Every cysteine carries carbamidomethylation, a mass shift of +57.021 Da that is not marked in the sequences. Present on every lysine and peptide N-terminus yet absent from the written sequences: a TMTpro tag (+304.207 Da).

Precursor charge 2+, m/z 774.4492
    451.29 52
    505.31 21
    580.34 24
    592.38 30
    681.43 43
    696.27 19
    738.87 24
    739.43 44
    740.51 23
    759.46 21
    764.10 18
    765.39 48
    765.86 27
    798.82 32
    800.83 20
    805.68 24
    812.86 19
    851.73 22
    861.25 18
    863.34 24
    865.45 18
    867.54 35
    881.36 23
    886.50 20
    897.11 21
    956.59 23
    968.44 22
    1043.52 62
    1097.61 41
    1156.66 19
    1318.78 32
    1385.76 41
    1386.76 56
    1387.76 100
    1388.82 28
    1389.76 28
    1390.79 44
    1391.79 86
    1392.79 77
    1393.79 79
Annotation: 451.29 is y(1), 505.31 is b(2), 580.34 is y(2), 592.38 is b(3), 681.43 is y(3), 739.43 is b(4), 740.51 is b(4) 13C, 765.39 is prec-H2O(2+), 867.54 is b(5), 956.59 is y(5), 968.44 is b(6), 1043.52 is y(6), 1097.61 is b(7), 1156.66 is y(7)
Proposed sequence: SLSFQTEK
Match confidence: confident, 99%
Competing matches: -
Theoretical neutral mass: 1546.8852 Da; Error: -0.9 ppm; Matched intensity: 35%; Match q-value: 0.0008; Termini: one end was not made by the enzyme; Residues the ladder does not order: none

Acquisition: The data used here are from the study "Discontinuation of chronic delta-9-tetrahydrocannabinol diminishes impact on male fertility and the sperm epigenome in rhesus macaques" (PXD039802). The sample was obtained from Macaca mulatta. Experimental condition: run type: fraction series; material: seminal fluid; mixed conditions: pre-THC, moderate THC, heavy THC and post-discontinuation samples plus pooled reference. The peptides result from digestion with trypsin. The measurements were made on Orbitrap Fusion. Fragment masses are of low resolution, good to about 0.5 m/z.